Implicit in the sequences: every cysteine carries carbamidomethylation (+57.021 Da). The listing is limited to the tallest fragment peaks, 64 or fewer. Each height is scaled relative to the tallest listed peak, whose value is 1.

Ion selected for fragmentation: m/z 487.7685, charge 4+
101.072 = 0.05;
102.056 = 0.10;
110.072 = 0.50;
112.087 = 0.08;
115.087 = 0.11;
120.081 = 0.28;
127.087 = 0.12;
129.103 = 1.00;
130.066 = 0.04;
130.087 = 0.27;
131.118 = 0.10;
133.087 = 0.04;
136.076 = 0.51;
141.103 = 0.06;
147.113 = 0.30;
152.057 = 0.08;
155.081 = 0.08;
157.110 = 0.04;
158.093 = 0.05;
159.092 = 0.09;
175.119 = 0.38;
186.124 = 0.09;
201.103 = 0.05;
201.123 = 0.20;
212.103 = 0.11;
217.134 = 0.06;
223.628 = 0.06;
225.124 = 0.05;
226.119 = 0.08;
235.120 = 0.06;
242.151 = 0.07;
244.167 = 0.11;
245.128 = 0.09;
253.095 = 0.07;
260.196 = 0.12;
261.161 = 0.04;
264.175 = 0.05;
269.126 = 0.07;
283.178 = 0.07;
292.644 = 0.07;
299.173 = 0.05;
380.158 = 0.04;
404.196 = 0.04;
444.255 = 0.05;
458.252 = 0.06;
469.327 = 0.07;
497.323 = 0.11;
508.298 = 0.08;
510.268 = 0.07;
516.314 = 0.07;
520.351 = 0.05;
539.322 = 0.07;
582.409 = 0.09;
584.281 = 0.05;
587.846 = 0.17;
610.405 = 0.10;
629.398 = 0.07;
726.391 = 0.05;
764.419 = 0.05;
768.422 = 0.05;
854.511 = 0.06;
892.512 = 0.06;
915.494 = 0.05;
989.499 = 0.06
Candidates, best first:
* IQGPNYTPGKKEDLFIK, 99%
Monoisotopic mass: 1947.0466 Da | Precursor error: -0.9 ppm | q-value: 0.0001 | Protein: Elongation factor 2 (cot-3, Q96X45) | Protein positions: 414-430 | Taxon: Neurospora crassa | Order not fixed by the main ion series: I1-Q2, P4-N5, Y6-T7, G9-K10, E12-D13, L14-F15
Fragment assignments: 101.072: imm Q, 102.056: imm E, 120.081: imm F, 129.103: y1-H2O, 130.087: y1-NH3, 136.076: imm Y, 147.113: y1, 225.124: b2-NH3, 242.151: b2, 260.196: y2, 269.126: internal GPN, 283.178: internal PGK, 299.173: b3, 510.268: b5, 520.351: y4, 539.322: y9²⁺, 587.846: y10²⁺, 764.419: y6, 892.512: y7

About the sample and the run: The sample derives from Neurospora crassa. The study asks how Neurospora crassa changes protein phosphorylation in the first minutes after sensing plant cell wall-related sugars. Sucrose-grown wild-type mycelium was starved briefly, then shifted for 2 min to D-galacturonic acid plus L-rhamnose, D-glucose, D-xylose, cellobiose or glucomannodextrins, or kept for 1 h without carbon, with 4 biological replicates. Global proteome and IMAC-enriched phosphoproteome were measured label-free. Proteolysis: trypsin. These spectra were measured on Q Exactive.